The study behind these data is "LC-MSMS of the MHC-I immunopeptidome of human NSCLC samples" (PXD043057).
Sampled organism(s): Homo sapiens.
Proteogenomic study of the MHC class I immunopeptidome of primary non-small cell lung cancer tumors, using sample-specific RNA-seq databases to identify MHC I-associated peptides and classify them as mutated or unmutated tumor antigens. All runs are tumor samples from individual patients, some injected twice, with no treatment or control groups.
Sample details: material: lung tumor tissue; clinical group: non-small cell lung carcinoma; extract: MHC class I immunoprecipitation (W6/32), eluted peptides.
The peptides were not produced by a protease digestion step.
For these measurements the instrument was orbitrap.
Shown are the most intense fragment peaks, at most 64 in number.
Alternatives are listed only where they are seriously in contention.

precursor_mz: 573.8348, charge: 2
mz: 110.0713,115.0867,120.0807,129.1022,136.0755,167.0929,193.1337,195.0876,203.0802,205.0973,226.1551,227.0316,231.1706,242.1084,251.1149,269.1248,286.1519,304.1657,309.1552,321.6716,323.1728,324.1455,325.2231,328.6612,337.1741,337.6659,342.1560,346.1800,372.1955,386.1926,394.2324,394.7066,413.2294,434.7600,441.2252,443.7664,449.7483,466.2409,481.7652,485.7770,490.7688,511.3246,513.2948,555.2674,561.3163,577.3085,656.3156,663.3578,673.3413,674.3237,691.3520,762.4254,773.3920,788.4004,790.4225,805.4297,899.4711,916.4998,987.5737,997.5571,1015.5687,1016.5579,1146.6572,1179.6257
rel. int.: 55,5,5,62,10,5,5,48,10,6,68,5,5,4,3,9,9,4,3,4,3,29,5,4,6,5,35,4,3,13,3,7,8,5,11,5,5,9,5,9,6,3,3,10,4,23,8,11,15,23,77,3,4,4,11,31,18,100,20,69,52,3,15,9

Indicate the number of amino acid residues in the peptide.
Residue count: 9.

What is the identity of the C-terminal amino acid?
The residue is leucine or isoleucine (L/I).

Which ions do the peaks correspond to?
immonium Y at 136.0755, int PK at 226.1551, y2 at 231.1706, b2-NH3 at 269.1248, b2 at 286.1519, int PKV at 325.2231, b5-H2O^2 at 337.1741, b5-NH3^2 at 337.6659, b5^2 at 346.1800, b6-NH3^2 at 386.1926, b6^2 at 394.7066, b7-H2O^2 at 449.7483, b4 at 577.3085, a5 at 663.3578, b5-H2O at 673.3413, b5-NH3 at 674.3237, b5 at 691.3520, b6 at 788.4004, b7-NH3 at 899.4711, b7 at 916.4998, a8 at 987.5737, b8-H2O at 997.5571, b8 at 1015.5687, p at 1146.6572

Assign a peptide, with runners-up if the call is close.
ERYKNPKVL
Est. probability: 99%
Other candidates: none

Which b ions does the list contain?
b2, b4, b5, b6, b7 and b8.

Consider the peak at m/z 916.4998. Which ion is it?
Identity of m/z 916.4998: b7 - the first 7 residues (ERYKNPK), charge 1+.

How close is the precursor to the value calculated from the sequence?
Since the calculated m/z is 573.8351, the error works out to -0.6 ppm.

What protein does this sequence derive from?
Tripartite motif-containing protein 2 (TRIM2, Q9C040), residues 28 to 36.